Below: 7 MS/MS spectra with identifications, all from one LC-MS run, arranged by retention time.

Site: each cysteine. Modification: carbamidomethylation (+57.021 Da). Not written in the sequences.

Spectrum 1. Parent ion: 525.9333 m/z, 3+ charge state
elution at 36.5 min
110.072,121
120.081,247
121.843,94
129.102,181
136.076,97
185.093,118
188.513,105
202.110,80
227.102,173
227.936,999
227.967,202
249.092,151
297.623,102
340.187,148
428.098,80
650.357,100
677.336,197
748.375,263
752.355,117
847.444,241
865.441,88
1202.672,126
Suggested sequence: M(+15.99)EPELLVAHTYTR, fairly confident
Fragment ions: 110.072 H immonium; 136.076 Y immonium; 249.092 a2; 340.187 internal PEL; 650.357 y11(2+); 677.336 y5; 748.375 y6; 847.444 y7

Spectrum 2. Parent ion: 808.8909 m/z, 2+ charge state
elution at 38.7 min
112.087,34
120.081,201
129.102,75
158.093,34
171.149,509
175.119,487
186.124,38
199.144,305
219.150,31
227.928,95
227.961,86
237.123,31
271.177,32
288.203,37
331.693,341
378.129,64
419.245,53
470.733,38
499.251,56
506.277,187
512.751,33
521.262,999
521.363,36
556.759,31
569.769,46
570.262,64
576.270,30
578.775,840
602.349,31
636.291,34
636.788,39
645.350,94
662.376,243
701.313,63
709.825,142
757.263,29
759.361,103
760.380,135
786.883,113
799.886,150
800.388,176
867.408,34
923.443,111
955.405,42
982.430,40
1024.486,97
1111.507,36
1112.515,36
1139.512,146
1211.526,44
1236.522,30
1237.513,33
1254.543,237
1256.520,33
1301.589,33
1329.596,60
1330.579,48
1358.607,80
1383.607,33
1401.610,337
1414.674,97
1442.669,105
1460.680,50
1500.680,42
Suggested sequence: VVFDDTYDRSMLR, confident
Fragment ions: 112.087 R-NH3 immonium; 120.081 F immonium; 158.093 y1-NH3; 171.149 a2; 175.119 y1; 199.144 b2; 271.177 y2-NH3; 288.203 y2; 378.129 internal FDD; 419.245 y3; 470.733 y7(2+); 506.277 y4; 512.751 y8-NH3(2+); 521.262 y8(2+); 569.769 y9-H2O(2+); 570.262 y9-NH3(2+); 576.270 b5; 578.775 y9(2+); 636.291 y10(2+); 636.788 y10(2+) M+1; 645.350 y5-NH3; 662.376 y5; 701.313 y11-NH3(2+); 709.825 y11(2+); 759.361 y12(2+); 760.380 y6-NH3; 799.886 precursor-H2O(2+); 800.388 precursor-NH3(2+); 923.443 y7-NH3; 955.405 b8; 1024.486 y8-NH3; 1111.507 b9; 1112.515 b9 M+1; 1139.512 y9-NH3; 1254.543 y10-NH3; 1301.589 a11; 1329.596 b11; 1401.610 y11-NH3; 1414.674 a12; 1442.669 b12; 1500.680 y12-NH3

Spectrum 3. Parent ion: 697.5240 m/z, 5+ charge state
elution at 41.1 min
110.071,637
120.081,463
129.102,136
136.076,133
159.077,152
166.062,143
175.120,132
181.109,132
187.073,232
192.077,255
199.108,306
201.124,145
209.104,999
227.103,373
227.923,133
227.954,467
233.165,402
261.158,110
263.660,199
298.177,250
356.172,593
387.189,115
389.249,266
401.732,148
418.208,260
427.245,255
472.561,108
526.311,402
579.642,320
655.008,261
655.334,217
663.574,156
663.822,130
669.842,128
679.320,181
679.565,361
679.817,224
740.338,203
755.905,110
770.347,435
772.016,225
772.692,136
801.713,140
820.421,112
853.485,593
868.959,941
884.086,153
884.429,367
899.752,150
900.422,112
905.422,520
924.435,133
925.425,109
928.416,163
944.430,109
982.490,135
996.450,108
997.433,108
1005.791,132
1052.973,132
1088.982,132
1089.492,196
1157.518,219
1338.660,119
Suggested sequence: AHFLDADPGFVHSDGTISHHDM(+15.99)YDYLHLTR, fairly confident
Fragment ions: 110.071 H immonium; 120.081 F immonium; 136.076 Y immonium; 175.120 y1; 181.109 a2; 209.104 b2; 263.660 y4(2+); 356.172 b3; 387.189 internal DGTI; 389.249 y3; 401.732 y6(2+); 526.311 y4; 740.338 y11(2+); 770.347 b7; 772.016 y19(3+); 900.422 y14-NH3(2+); 905.422 y23(3+); 924.435 b9; 925.425 b18-H2O(2+); 1005.791 y26(3+); 1088.982 y18(2+); 1089.492 y18(2+) M+1; 1157.518 y19(2+)

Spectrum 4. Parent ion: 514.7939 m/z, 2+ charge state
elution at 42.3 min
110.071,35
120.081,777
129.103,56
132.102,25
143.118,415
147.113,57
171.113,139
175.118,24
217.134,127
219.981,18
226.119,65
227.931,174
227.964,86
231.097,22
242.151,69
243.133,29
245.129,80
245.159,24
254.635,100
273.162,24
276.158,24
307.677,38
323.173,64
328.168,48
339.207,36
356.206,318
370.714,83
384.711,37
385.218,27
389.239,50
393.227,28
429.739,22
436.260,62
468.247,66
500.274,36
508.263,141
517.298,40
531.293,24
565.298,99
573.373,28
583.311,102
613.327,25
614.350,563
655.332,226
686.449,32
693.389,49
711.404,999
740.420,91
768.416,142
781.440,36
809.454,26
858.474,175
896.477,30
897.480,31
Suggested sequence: GIFPPQLEK, confident
Fragment ions: 120.081 F immonium; 129.103 y1-H2O; 143.118 a2; 147.113 y1; 171.113 b2; 217.134 internal FP-CO; 226.119 internal PQ; 242.151 internal QL; 243.133 internal LE; 245.129 internal FP; 276.158 y2; 307.677 y5(2+); 323.173 internal PPQ; 356.206 y6(2+); 389.239 y3; 429.739 y7(2+); 468.247 internal PQLE; 500.274 y4-NH3; 517.298 y4; 565.298 internal PPQLE; 614.350 y5; 693.389 y6-H2O; 711.404 y6; 858.474 y7

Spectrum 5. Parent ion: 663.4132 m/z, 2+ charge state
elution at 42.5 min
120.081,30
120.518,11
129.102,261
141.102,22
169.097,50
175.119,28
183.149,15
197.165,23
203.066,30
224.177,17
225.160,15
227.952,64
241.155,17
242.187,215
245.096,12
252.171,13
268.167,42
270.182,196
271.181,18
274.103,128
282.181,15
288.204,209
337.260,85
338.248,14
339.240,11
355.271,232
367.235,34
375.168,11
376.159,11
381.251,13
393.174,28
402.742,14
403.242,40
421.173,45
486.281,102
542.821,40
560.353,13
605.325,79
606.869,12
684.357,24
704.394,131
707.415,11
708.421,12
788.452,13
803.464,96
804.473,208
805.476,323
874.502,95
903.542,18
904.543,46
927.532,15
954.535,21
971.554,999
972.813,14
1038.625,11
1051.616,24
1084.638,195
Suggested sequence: LKLPAVVTTDLR, confident
Fragment ions: 141.102 internal PA-CO; 169.097 internal PA; 175.119 y1; 224.177 b2-H2O; 225.160 b2-NH3; 242.187 b2; 268.167 internal PAV; 270.182 internal AVV; 282.181 internal LPA; 288.204 y2; 337.260 b3-H2O; 338.248 b3-NH3; 339.240 internal KLP; 355.271 b3; 367.235 internal PAVV; 381.251 internal LPAV; 486.281 y9(2+); 542.821 y10(2+); 605.325 y5; 606.869 y11(2+); 704.394 y6; 803.464 y7; 874.502 y8; 954.535 y9-NH3; 971.554 y9; 1038.625 b10; 1084.638 y10
Apparently also in the isolation window: SDAFVPFSIGKR, 2+, precursor 662.36. Ions: 203.066 b2; 274.103 b3; 421.173 b4; 560.353 y5; 804.473 y7; 903.542 y8

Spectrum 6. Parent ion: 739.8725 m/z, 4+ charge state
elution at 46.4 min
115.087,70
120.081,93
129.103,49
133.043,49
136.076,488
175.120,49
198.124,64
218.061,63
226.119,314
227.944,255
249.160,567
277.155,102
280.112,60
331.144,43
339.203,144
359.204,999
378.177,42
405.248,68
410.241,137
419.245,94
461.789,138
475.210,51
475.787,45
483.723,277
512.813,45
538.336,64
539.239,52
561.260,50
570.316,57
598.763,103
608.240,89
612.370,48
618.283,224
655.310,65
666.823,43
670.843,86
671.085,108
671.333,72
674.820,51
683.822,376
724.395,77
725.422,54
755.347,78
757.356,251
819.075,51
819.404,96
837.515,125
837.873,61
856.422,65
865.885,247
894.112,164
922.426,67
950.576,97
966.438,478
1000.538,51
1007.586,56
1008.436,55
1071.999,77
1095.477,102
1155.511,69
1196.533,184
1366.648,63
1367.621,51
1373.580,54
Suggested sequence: YLPQLAKGELLGCFGLTEPNHGSDPSR, confident
Fragment ions: 120.081 F immonium; 133.043 C(cam) immonium; 136.076 Y immonium; 175.120 y1; 198.124 internal PQ-CO; 218.061 internal GC; 226.119 internal PQ; 249.160 a2; 277.155 b2; 331.144 internal LGC; 339.203 internal LPQ; 359.204 y3; 378.177 y7(2+); 410.241 internal PQLA; 475.210 y9-NH3(2+); 483.723 y9(2+); 538.336 internal PQLAK; 539.239 y10-H2O(2+); 561.260 y5; 598.763 y11(2+); 608.240 internal PNHGSD; 618.283 y6; 655.310 y12(2+); 674.820 y13-H2O(2+); 683.822 y13(2+); 755.347 y7; 757.356 y14(2+); 819.075 y23(3+); 819.404 y23(3+) M+1; 865.885 y16(2+); 894.112 y25(3+); 922.426 y17(2+); 966.438 y9; 1000.538 b9; 1071.999 y20(2+); 1095.477 y10; 1196.533 y11; 1366.648 y13

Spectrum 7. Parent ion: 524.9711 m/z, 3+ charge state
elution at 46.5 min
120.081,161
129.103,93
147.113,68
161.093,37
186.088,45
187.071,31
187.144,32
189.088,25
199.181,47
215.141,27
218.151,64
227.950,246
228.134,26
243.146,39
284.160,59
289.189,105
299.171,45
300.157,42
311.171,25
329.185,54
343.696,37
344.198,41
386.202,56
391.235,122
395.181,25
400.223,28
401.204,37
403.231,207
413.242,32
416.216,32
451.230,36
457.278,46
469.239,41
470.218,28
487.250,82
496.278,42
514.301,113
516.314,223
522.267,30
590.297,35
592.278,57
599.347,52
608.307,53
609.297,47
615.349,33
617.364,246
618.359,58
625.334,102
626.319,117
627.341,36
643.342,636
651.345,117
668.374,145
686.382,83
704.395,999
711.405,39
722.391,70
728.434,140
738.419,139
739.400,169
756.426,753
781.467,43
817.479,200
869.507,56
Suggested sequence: KNTLGELISTLNAAK, confident
Fragment ions: 129.103 y1-H2O; 147.113 y1; 161.093 internal ST-CO; 186.088 internal NA; 187.071 internal GE; 187.144 internal TL-CO; 189.088 internal ST; 215.141 internal TL; 218.151 y2; 228.134 internal LN; 243.146 b2; 289.189 y3; 299.171 internal LNA; 300.157 internal LGE; 311.171 internal NTL-H2O; 329.185 internal NTL; 343.696 y7-H2O(2+); 386.202 y4-NH3; 400.223 internal TLNA; 401.204 internal TLGE; 403.231 y4; 413.242 internal LGEL; 416.216 internal STLN; 457.278 b4; 514.301 b5; 516.314 y5; 599.347 y6-H2O; 615.349 a6; 617.364 y6; 625.334 b6-H2O; 626.319 b6-NH3; 643.342 b6; 686.382 y7-H2O; 704.395 y7; 728.434 a7; 738.419 b7-H2O; 739.400 b7-NH3; 756.426 b7; 817.479 y8; 869.507 b8

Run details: Species listed for the study: Mus musculus and Heterocephalus glaber. Conditions of this sample: extract: in-gel tryptic digest. Enzyme: trypsin. The instrument was Orbitrap Exploris 480, and the fragmentation method was HCD.